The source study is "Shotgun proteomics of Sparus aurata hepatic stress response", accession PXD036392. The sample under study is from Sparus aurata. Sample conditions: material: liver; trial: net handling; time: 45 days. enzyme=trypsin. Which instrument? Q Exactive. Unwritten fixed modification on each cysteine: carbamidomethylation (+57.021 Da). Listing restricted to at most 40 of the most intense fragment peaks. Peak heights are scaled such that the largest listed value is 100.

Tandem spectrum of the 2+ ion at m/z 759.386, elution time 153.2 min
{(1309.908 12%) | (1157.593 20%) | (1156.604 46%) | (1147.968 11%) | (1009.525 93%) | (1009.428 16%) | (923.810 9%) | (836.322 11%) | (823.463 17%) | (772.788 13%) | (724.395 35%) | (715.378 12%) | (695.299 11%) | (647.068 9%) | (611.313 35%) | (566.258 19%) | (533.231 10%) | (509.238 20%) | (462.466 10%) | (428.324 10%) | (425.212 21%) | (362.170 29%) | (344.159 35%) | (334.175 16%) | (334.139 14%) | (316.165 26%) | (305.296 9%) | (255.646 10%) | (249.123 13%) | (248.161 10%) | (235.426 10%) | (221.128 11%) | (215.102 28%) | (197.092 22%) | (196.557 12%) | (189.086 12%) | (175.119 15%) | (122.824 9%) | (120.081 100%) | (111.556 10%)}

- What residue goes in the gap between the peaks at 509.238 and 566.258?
  The gap amounts to 57.020; the matching residue is glycine (G) at residue mass 57.021.

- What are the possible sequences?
  [Acetyl]-ATFFGEVLSVYSR
How sure: 99%

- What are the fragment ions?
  {"imm(F)": 120.081, "y9": 1009.525, "y10": 1156.604, "y6": 724.395, "b3-H2O": 344.159, "y5": 611.313, "b3": 362.170, "b2": 215.102, "b2-H2O": 197.092, "y3": 425.212, "b4": 509.238, "b5": 566.258, "y7": 823.463, "a3": 334.175, "y1": 175.119, "internal FGE": 334.139, "internal TF": 249.123, "internal TF-CO": 221.128, "b6": 695.299}

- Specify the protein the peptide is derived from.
  Proteasome assembly chaperone 1 (psmg1, A0A671TTW9), residues 2 to 14.

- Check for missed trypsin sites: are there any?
  Zero.